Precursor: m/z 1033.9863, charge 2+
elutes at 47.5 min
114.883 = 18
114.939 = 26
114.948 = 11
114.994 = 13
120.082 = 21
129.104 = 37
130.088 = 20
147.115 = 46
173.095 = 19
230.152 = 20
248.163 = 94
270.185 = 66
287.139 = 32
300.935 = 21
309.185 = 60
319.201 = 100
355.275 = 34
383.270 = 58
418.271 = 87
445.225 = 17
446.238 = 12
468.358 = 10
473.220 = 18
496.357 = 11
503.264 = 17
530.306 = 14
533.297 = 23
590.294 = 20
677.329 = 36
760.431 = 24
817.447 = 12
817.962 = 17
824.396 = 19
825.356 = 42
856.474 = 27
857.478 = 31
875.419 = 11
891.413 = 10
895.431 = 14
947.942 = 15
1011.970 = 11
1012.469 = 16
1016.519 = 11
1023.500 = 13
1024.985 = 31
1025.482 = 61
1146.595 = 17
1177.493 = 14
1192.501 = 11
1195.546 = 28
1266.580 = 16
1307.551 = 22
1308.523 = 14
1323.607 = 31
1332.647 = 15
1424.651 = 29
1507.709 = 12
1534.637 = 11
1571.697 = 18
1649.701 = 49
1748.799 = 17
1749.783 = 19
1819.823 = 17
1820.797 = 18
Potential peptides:
1. TANWFDADRDDNLDVATK - secure, 99%
PTMs: none
Molecular formula: C88H131N25O33
Precursor error: +11.6 ppm
Bond coverage: 11 of 17
Protein's organism: Leuconostoc gelidum
Precursor neutral mass: 2065.958 Da
Peptide ends: one end was not made by the enzyme
Order not fixed by the main ion series: T1-A2, F5-D6, A7-D8, R9-D11, N12-L13
Ions assigned: {"immonium F": 120.08, "y1-H2O": 129.10, "y1-NH3": 130.09, "y1": 147.12, "b2": 173.10, "y2-H2O": 230.15, "y2": 248.16, "b3": 287.14, "y3": 319.20, "y4": 418.27, "a4": 445.23, "b4": 473.22, "y5": 533.30, "y7": 760.43, "b14++": 825.36, "y16++": 947.94, "prec-H2O++": 1024.99, "prec-NH3++": 1025.48, "y10": 1146.60, "b11": 1307.55, "y12": 1332.65, "b14": 1649.70, "b16": 1819.82}

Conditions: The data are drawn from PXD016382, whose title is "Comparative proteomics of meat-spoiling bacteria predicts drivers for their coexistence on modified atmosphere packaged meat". Sample details: material: bacterial cells; medium: meat simulation medium; time: exponential growth phase. Proteins were digested with trypsin. Data were collected with HCD fragmentation on Q Exactive HF-X.